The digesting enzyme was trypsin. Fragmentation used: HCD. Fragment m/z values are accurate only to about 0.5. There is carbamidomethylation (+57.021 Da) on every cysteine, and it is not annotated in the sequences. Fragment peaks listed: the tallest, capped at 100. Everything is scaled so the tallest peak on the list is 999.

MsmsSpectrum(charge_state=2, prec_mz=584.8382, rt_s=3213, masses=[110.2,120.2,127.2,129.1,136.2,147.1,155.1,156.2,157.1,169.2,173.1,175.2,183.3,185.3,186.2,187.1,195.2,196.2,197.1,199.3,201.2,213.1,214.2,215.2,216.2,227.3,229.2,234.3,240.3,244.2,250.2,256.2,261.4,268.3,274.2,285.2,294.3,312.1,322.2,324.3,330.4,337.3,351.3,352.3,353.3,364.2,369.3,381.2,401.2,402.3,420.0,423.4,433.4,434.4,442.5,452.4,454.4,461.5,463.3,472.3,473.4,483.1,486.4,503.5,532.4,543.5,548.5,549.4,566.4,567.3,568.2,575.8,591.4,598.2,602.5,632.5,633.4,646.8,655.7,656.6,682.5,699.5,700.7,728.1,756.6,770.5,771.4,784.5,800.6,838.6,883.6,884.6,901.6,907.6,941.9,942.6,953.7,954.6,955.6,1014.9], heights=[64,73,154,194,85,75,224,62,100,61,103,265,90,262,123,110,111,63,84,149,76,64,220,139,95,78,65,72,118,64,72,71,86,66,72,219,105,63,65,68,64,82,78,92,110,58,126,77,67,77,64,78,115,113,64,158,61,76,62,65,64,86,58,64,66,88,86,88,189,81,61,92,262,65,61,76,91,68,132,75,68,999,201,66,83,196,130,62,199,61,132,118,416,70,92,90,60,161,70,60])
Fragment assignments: y1 (175.2), y5 (503.5), y6 (602.5), y7 (699.5), y8 (800.6), y9 (901.6), b2 (155.1), b3 (268.3), b4 (369.3), y5-NH3 (486.4), y7-NH3 (682.5), y9-H2O (883.6), b3-H2O (250.2), b4-H2O (351.3), b5-H2O (452.4), b6-H2O (549.4), a2 (127.2), a3 (240.3)
Proposed sequence: GPLTTPVGTGIR - secure, 99%
Theoretical neutral mass: 1167.6612 Da
Mass error: +0.6 ppm
Backbone bonds with an ion: 7 of 11
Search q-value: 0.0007
Source protein: Isocitrate dehydrogenase [NADP] (DR_1540, Q9RU54)
Species: Deinococcus radiodurans
Order not shown by the fragments: G1-P2, G8-I11